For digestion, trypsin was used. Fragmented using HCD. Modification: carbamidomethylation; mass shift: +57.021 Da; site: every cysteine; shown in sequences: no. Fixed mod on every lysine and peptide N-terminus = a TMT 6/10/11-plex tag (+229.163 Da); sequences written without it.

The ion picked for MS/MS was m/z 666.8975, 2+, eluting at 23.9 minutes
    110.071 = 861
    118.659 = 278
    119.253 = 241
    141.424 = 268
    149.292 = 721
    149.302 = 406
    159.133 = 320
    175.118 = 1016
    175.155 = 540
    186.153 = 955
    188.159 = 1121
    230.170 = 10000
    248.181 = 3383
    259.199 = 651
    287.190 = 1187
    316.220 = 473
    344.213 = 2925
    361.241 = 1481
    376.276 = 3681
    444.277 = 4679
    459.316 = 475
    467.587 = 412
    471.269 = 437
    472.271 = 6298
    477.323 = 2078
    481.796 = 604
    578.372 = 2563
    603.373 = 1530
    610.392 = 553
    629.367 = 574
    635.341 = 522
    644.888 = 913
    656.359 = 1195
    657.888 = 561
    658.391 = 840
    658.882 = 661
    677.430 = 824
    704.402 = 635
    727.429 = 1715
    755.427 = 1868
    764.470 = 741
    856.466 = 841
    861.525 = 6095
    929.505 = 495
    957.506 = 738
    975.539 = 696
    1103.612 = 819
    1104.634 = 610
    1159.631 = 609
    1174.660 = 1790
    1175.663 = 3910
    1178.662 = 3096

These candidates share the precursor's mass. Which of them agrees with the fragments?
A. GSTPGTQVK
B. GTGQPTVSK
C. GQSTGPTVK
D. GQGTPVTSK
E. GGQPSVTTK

Candidate E.

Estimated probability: 99%
Peak annotations: intact tag 230.17, b3 472.27, y6 861.53, a3 444.28, y1 376.28, b2 344.21, y3 578.37, y2 477.32, b6 755.43, a6 727.43, b5 656.36, b1 287.19, b7 856.47, parent-NH3 2+ 658.39, y4 677.43, y5 764.47, a1 259.20, parent-H2O 2+ 657.89, y2-H2O 459.32, a2 316.22